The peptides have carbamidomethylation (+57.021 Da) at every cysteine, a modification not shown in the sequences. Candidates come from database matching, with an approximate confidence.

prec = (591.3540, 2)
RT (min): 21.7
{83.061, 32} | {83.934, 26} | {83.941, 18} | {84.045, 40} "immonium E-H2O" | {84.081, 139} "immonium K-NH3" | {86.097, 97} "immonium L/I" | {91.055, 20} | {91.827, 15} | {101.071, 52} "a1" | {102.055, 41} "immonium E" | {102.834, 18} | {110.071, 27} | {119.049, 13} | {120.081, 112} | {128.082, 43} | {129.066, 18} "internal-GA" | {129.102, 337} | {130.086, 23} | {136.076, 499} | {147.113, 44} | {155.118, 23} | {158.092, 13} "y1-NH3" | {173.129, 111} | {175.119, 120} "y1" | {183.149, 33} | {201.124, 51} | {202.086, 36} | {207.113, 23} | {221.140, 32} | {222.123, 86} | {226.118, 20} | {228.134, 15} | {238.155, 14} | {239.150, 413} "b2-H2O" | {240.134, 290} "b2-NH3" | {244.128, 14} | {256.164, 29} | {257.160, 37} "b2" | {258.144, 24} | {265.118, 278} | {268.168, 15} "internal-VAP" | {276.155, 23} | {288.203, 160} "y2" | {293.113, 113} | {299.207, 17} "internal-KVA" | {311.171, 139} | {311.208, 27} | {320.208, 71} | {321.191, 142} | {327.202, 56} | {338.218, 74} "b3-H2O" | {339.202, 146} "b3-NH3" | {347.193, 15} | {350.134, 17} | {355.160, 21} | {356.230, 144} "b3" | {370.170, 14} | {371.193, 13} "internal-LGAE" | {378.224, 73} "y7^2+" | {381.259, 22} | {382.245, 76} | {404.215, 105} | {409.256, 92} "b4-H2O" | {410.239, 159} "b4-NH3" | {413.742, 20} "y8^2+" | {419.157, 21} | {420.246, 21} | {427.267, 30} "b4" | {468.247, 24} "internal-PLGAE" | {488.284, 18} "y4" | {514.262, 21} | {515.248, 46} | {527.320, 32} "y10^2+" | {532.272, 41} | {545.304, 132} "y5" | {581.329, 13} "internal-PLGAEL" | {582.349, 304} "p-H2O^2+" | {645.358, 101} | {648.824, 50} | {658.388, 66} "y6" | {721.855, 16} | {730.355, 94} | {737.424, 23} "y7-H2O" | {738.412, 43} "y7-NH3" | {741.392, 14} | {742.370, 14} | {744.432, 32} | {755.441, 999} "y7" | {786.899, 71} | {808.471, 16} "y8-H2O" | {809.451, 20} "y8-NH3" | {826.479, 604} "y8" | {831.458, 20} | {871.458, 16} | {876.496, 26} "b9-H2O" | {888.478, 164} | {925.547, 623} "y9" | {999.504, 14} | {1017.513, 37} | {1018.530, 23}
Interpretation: QKVAPLGAELR [high]
PTMs: none
Error: +0.5 ppm
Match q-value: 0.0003
Residues the ladder does not order: A8-E9

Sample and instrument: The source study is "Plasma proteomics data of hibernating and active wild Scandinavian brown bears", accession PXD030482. Origin (species): Ursus arctos arctos. The sample: material: blood plasma (EDTA); extract: 50K MWCO filter permeate. Enzyme: trypsin. MS2 spectra: HCD, acquired on Q Exactive HF.